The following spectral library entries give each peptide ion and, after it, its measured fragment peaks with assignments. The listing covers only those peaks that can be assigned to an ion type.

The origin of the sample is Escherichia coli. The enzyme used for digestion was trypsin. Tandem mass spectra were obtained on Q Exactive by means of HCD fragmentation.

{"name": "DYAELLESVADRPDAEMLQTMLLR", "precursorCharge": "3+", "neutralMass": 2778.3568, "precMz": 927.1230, "ions": [[199.180, 7, "LL-CO internal"], [201.087, 35, "AE internal"], [207.113, 4, "YA-CO internal"], [213.086, 4, "PD internal"], [215.139, 7, "EL-CO internal"], [227.175, 5, "LL internal"], [235.106, 8, "YA internal"], [242.150, 5, "LQ internal"], [243.134, 11, "EL internal"], [251.102, 100, "a(2)"], [271.177, 4, "y(2)-NH3"], [279.097, 70, "b(2)"], [288.204, 5, "y(2)"], [314.171, 20, "AEL internal"], [332.124, 4, "b(3)-H2O"], [350.134, 45, "b(3)"], [356.218, 4, "ELL internal"], [364.150, 8, "YAE internal"], [369.186, 4, "DRP internal"], [401.287, 5, "y(3)"], [451.181, 6, "a(4)"], [461.166, 4, "b(4)-H2O"], [477.236, 4, "YAEL internal"], [479.177, 35, "b(4)"], [532.330, 6, "y(4)"], [564.266, 7, "a(5)"], [592.260, 20, "b(5)"], [633.379, 10, "y(5)"], [705.346, 7, "b(6)"], [761.436, 14, "y(6)"], [778.894, 4, "y(13)-NH3++"], [787.412, 51, "y(13)++"], [844.927, 10, "y(14)++"], [845.426, 11, "y(14)++ isotope"], [874.520, 11, "y(7)"], [880.443, 30, "y(15)++"], [929.978, 21, "y(16)++"], [973.495, 57, "y(17)++"], [1005.555, 12, "y(8)"], [1029.010, 14, "y(18)-H2O++"], [1038.017, 74, "y(18)++"], [1085.556, 5, "y(19)-H2O++"], [1094.558, 74, "y(19)++"], [1134.609, 5, "y(9)"], [1151.101, 43, "y(20)++"], [1205.636, 33, "y(10)"], [1207.102, 7, "y(21)-NH3++"], [1215.627, 23, "y(21)++"], [1251.148, 21, "y(22)++"], [1417.718, 26, "y(12)"]]}
Match confidence: 0.99